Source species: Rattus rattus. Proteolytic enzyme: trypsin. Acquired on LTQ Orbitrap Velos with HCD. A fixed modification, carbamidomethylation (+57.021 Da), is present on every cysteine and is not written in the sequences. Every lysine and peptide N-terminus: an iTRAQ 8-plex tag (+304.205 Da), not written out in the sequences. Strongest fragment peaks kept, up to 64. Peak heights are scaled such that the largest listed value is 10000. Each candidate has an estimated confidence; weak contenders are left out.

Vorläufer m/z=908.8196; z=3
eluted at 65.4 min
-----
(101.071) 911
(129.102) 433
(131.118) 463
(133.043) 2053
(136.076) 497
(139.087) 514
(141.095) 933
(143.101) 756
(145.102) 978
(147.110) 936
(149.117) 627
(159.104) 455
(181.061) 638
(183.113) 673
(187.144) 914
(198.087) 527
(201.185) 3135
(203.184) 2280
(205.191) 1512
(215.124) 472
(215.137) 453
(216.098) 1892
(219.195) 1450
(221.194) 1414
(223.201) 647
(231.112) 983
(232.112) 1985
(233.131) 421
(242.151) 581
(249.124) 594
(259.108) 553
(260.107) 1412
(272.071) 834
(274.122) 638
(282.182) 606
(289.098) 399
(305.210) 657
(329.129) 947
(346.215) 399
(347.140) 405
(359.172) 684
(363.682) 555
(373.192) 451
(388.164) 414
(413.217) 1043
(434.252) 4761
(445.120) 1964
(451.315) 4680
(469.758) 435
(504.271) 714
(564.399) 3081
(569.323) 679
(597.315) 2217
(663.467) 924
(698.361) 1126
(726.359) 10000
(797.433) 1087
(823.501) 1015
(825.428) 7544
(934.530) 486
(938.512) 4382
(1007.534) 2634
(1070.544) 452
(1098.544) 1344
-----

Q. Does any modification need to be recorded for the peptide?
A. No, there is none to report.

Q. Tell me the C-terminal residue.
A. K, lysine.

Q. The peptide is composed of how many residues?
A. 17 residues.

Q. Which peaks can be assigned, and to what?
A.
451.315,y1 +K
564.399,y2 +L
663.467,y3 +V
823.501,y4 +C
434.252,b1 +E
597.315,b2 +Y
726.359,b3 +E
825.428,b4 +V
938.512,b5 +L
1098.544,b6 +C
934.530,y5-NH3
569.323,a2
698.361,a3
797.433,a4
1070.544,a6
187.144,int. TL-CO
198.087,int. SQ-H2O
215.137,int. TL
216.098,int. SQ
231.112,int. FT-H2O
232.112,int. CV-CO
242.151,int. LQ
249.124,int. FT
260.107,int. CV
274.122,int. LC
289.098,int. QC
329.129,int. CVS-H2O
347.140,int. CVS
373.192,int. VLC
388.164,int. QCV
101.071,imm(Q)
133.043,imm(C(cam))
136.076,imm(Y)
305.210,whole tag

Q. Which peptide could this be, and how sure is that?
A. EYEVLCVSQFTLQCVLK
Conf.: secure

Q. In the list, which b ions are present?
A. b1, b2, b3, b4, b5 and b6.

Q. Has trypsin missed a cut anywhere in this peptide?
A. Missed sites: 0.

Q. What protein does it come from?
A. D-aminoacyl-tRNA deacylase (Dtd1, B0K014, Rattus norvegicus), residues 71 to 87; the same sequence is also encoded elsewhere (other genes: 1).